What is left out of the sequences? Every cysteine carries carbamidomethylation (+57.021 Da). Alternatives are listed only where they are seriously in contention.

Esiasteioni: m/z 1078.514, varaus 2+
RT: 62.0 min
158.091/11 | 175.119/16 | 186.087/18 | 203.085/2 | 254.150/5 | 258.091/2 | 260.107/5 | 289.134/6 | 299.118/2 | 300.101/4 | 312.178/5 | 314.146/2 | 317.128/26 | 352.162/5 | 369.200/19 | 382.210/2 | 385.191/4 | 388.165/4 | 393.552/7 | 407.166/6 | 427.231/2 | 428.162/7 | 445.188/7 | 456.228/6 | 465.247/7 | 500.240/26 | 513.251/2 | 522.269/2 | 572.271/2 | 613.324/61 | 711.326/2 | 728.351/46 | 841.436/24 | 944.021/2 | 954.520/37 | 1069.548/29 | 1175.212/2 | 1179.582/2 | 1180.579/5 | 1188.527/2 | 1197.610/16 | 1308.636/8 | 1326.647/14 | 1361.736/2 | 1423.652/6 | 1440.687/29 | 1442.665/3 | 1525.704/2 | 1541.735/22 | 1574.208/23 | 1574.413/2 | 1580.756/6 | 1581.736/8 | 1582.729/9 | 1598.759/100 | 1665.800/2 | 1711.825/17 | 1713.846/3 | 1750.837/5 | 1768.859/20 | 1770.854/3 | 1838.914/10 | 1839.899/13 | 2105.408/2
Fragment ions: y1 = 175.119, y2 = 312.178, y3 = 369.200, y4 = 500.240, y5 = 613.324, y6 = 728.351, y7 = 841.436, y8 = 954.520, y9 = 1069.548, y10 = 1197.610, y11 = 1326.647, y12 = 1440.687, y13 = 1541.735, y14 = 1598.759, y16 = 1768.859, y17 = 1839.899, b2 = 186.087, b3 = 317.128, b4 = 388.165, b5 = 445.188, y6-NH3 = 711.326, y10-NH3 = 1180.579, y11-H2O = 1308.636, y12-NH3 = 1423.652, y14-H2O = 1580.756, y14-NH3 = 1581.736, b3-H2O = 299.118, b3-NH3 = 300.101, b5-NH3 = 428.162, b15-H2O = 1525.704, a2 = 158.091, a3 = 289.134, int(AM) = 203.085, int(MAG) = 260.107, y14-NH3 M+1 = 1582.729
Suggested sequence: NAMAGLGTNEQDLIDIMGHR 0.99
Modifications: none
Chemical formula: C88H146N28O31S2
Matched intensity: 83%
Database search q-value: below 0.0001
Taxon: Schistosoma mansoni
Measured neutral mass: 2155.013 Da

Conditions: In terms of species, the sample is from Schistosoma mansoni. The sample: material: esophageal fragment; time: adult, 45 days after mouse infection. Digestion was done with trypsin.